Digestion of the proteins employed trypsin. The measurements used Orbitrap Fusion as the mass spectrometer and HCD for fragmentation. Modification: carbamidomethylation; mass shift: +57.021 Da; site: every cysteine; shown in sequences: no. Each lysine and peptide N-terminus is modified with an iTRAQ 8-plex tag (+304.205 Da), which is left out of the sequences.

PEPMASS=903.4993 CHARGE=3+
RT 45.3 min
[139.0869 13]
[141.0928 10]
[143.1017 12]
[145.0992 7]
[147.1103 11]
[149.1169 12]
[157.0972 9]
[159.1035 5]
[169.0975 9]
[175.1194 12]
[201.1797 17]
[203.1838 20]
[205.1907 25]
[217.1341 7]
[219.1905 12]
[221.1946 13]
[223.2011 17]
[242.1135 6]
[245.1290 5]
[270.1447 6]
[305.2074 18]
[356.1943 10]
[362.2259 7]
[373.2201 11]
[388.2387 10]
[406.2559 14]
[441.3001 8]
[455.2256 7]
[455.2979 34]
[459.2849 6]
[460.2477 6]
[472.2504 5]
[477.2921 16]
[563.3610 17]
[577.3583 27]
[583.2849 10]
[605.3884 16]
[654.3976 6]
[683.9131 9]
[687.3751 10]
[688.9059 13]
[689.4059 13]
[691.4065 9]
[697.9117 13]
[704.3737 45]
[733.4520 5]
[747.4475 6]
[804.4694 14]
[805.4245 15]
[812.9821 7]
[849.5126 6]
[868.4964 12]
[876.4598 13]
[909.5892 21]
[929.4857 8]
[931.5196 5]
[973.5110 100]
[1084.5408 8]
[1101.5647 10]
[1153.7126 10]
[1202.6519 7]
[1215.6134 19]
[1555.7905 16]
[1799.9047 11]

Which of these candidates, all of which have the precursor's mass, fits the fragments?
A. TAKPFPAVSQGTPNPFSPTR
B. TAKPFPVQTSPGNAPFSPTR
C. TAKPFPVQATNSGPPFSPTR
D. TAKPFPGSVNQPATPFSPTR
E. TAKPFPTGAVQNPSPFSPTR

Answer: D, TAKPFPGSVNQPATPFSPTR. A count of matched b and y ions gives 12 for A, 12 for B, 12 for C, 22 for D and 12 for E.

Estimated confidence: 99%
Explained peaks: 175.1194 -> y1 +R, 373.2201 -> y3 +PT, 460.2477 -> y4 +S, 704.3737 -> y6 +PF, 805.4245 -> y7 +T, 876.4598 -> y8 +A, 973.5110 -> y9 +P, 1101.5647 -> y10 +Q, 1215.6134 -> y11 +N, 1555.7905 -> y15, 1799.9047 -> y17 +PF, 406.2559 -> b1 +T, 477.2921 -> b2 +A, 909.5892 -> b3 +K, 455.2979 -> b3++, 1153.7126 -> b5 +PF, 577.3583 -> b5++, 654.3976 -> b7++ +PG, 697.9117 -> b8++ +S, 747.4475 -> b9++ +V, 804.4694 -> b10++ +N, 868.4964 -> b11++ +Q, 356.1943 -> y3-NH3, 1084.5408 -> y10-NH3, 459.2849 -> b2-H2O, 688.9059 -> b8-H2O++, 689.4059 -> b8-NH3++, 169.0975 -> int PA, 217.1341 -> int PF-CO, 242.1135 -> int PGS, 245.1290 -> int PF, 270.1447 -> int PAT, 455.2256 -> int PGSVN, 583.2849 -> int PGSVNQ